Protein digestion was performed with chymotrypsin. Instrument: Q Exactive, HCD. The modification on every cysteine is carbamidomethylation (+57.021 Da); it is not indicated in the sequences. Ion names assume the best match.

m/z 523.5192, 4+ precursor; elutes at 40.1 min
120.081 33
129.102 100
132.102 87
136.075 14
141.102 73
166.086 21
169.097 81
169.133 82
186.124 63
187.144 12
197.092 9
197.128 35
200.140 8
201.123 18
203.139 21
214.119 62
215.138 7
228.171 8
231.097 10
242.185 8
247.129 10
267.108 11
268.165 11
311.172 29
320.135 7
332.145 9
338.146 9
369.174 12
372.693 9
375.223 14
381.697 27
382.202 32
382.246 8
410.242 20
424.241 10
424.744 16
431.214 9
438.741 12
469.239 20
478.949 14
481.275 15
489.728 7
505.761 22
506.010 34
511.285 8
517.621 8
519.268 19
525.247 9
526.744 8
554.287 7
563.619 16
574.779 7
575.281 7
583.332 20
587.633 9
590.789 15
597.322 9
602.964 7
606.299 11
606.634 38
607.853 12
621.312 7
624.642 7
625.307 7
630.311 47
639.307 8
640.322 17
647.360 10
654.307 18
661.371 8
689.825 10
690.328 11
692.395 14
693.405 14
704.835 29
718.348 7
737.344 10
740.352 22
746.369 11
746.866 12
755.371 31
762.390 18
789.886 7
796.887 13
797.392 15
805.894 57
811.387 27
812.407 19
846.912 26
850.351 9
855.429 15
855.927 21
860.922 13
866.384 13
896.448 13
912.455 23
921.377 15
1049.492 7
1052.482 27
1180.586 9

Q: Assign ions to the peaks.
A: 132.10 (y1) | 203.14 (y2) | 469.24 (y4) | 606.30 (y5) | 737.34 (y6) | 369.17 (y6++) | 866.38 (y7) | 1052.48 (y9) | 526.74 (y9++) | 1180.59 (y10) | 590.79 (y10++) | 640.32 (y11++) | 755.37 (y13++) | 805.89 (y14++) | 855.43 (y15++) | 912.46 (y16++) | 505.76 (y18++++) | 169.10 (b2) | 268.17 (b3) | 481.28 (b5) | 812.41 (b8) | 630.31 (b17+++) | 746.37 (y13-H2O++) | 746.87 (y13-NH3++) | 796.89 (y14-H2O++) | 846.91 (y15-NH3++) | 511.29 (b10-H2O++) | 141.10 (a2) | 519.27 (precursor-NH3++++) | 311.17 (PVN internal) | 320.14 (HEA-H2O internal) | 332.15 (TTE internal) | 338.15 (HEA internal) | 410.24 (PVNV internal) | 431.21 (VTTE internal) | 506.01 (y18++++ isotope) | 797.39 (y14-H2O++ isotope) | 855.93 (y15++ isotope)

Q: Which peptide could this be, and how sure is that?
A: APVNVTTEVKSVEMHHEAL
Assignment confidence: very strong, 99%